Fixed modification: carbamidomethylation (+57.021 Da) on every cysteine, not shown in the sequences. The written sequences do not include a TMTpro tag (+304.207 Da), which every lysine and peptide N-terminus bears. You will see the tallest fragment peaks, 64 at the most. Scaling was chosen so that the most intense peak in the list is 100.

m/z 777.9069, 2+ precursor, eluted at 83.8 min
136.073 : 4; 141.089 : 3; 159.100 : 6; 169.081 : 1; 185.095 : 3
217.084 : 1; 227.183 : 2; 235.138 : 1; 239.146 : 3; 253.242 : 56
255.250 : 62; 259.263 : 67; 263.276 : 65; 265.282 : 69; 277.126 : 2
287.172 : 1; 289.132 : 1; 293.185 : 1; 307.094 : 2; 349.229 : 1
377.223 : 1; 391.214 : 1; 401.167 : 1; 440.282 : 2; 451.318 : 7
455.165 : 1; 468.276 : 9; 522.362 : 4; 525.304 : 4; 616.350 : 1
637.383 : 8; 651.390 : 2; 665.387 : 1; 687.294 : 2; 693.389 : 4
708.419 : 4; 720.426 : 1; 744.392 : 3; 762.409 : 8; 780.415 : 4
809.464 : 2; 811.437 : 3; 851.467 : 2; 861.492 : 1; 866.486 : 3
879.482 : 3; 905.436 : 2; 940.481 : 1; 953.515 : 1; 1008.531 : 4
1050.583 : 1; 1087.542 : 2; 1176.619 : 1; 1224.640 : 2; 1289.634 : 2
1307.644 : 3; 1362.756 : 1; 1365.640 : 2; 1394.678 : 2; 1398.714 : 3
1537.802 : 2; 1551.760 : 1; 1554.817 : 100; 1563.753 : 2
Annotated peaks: 451.318 = y(1), 522.362 = y(2), 651.390 = y(3), 811.437 = y(4), 940.481 = y(5), 1087.542 = y(6), 468.276 = b(1), 744.392 = b(3), 440.282 = a(1), 1554.817 = precursor, 136.073 = imm. Y
Candidates:
  YFECEAK | 90%
Modifications: only the fixed ones; Chemical formula: C58[13C]14H109N11[15N]4O20S; Mass error: -3.4 ppm; Share of listed intensity explained: 24%; Bonds covered: 6 of 6; Residues the ladder does not order: none

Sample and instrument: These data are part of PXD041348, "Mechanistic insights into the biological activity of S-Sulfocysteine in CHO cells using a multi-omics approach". The sample was taken from Cricetulus griseus. Conditions of this sample: run type: fraction series; strain: CHO-K1 GS; material: cells; extract: tryptic peptides, high pH reversed-phase fraction; fraction: fraction 2. The peptides result from digestion with trypsin. Mass spectrometer: timsTOF Pro.